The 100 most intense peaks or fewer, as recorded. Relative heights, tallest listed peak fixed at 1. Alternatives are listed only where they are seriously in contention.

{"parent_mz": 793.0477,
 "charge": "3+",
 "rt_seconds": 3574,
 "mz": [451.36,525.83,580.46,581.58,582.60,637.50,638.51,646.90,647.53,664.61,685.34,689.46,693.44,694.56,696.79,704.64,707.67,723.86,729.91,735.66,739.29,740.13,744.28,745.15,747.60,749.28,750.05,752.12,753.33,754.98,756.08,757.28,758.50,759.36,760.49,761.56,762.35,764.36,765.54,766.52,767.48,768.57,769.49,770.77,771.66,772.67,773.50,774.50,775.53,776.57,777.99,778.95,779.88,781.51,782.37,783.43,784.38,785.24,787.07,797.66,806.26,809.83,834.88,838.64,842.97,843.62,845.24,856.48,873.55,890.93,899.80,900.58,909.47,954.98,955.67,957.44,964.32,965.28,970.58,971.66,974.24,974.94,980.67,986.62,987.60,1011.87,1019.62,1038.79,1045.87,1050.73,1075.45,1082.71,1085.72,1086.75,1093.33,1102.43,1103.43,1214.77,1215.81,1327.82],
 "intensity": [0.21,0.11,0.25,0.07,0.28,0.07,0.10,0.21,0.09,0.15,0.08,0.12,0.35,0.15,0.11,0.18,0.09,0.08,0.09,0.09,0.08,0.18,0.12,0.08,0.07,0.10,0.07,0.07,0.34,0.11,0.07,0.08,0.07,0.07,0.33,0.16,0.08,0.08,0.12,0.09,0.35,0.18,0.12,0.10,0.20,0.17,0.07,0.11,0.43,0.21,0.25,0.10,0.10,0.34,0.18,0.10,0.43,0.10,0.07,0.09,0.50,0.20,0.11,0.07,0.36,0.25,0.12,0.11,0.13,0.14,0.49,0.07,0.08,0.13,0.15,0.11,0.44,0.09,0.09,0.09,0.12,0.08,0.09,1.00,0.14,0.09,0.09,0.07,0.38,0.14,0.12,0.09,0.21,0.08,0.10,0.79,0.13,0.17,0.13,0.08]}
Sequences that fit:
#1 RPSPAEEPGELEDNYLEYLR: 0.99
Modified residues: none | Formula: C104H157N27O37 | Monoisotopic mass: 2376.1234 Da | Bond coverage: 11 of 19 | Taxon: Mus musculus | Precursor neutral mass: 2376.121 Da | Residues whose order the peaks leave open: R1-E7, P8-E10
Interpreted peaks:
y(3)+ 451.36
b(10)++ 525.83
y(4)+ 580.46
y(4)+ M+1 581.58
b(11)++ 582.60
b(12)++ 646.90
y(10)++ 664.61
y(5)+ 693.44
y(5)+ M+1 694.56
b(13)++ 704.64
b(7)+ 767.48
b(7)+ M+1 768.57
y(13)++ 806.26
y(6)-H2O+ 838.64
b(15)++ 842.97
y(6)+ 856.48
b(16)++ 899.80
b(17)++ 964.32
y(7)+ 970.58
b(18)++ 1045.87
y(8)+ 1085.72
y(8)+ M+1 1086.75
b(19)++ 1102.43
y(9)+ 1214.77
y(9)+ M+1 1215.81
y(10)+ 1327.82

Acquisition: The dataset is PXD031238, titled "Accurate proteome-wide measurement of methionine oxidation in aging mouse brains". Organism: Mus musculus. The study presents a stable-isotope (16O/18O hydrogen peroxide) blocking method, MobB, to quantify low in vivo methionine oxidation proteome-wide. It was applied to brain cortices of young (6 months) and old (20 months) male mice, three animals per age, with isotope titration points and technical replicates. Cortex lysed in SDS/TEAB, oxidized with 18O or 16O H2O2, reduced, alkylated, S-trap trypsin digest; light/heavy titration mixes, high-pH C18 spin fractionation; nanoLC C18 on Orbitrap Fusion Lumos, DDA with ion-trap CID MS2. The sample: strain: C57BL/6; material: brain cortex. The peptides come from proteins digested with trypsin. Data were collected with CID fragmentation on Orbitrap Fusion Lumos. MS2 resolution: low (0.5 m/z tolerance).